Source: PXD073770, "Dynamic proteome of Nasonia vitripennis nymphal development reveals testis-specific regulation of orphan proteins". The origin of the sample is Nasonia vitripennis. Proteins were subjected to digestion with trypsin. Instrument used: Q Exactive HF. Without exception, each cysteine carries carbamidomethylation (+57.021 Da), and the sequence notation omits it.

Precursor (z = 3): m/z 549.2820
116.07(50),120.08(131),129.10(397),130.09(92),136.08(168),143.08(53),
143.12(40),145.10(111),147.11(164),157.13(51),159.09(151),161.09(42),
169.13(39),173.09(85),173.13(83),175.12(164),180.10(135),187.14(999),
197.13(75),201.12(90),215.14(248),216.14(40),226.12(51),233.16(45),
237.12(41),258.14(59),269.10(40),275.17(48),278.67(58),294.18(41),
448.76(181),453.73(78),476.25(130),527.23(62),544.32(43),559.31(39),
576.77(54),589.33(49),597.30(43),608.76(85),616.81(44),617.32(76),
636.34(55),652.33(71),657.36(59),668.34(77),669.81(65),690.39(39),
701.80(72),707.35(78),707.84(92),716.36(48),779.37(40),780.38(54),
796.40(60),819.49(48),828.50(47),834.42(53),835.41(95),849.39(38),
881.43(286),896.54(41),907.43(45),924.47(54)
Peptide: TLQAAAESAAKAEQEK
Certainty: strong, 90%
Could also be: none close
Formula: C68H116N20O27; Theoretical neutral mass: 1644.8319 Da; Bonds covered: 4 of 15; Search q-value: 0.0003; Precursor neutral mass: 1644.824 Da
Marked peaks: y1-H2O 129.10; y1-NH3 130.09; y1 147.11; a2 187.14; b2-H2O 197.13; b2 215.14; y2-H2O 258.14; y12 2+ 616.81; y13 2+ 652.33; y14-H2O 2+ 707.35; y14-NH3 2+ 707.84; y14 2+ 716.36